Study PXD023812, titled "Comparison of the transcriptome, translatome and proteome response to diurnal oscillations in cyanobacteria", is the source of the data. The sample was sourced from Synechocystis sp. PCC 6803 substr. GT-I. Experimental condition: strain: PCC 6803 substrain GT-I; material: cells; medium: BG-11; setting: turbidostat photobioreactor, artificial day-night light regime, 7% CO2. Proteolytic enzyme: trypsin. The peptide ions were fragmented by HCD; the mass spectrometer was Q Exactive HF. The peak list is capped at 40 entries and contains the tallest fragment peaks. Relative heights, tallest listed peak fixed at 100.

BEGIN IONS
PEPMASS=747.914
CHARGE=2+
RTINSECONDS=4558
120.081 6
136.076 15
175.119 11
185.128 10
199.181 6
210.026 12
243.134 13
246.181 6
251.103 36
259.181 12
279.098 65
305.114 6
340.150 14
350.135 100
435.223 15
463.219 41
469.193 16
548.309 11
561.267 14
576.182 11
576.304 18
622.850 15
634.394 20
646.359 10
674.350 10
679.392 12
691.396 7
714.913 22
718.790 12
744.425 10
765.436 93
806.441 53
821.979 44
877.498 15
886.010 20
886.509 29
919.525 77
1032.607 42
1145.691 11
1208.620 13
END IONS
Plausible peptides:
- N(+0.98)YALILGDFGAIVK (prob. 98%)
Modifications: deamidation on N1
Calculated mass: 1493.8130 Da
Intensity explained: 55%
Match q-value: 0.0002
From protein: Glycine--tRNA ligase beta subunit (glyS, Q55690)
Position in protein: 707-720
Measured neutral mass: 1493.813 Da
Order taken from the database: N1-Y2, G7-D8, F9-I12, V13-K14
Fragment ions: [(350.14, "b3"), (919.53, "y9"), (279.10, "b2"), (806.44, "y8"), (1032.61, "y10"), (463.22, "b4"), (251.10, "a2"), (634.39, "y6"), (576.30, "b5"), (136.08, "Y immonium"), (435.22, "a4"), (548.31, "a5"), (1145.69, "y11"), (185.13, "internal AL"), (120.08, "F immonium"), (246.18, "y2")]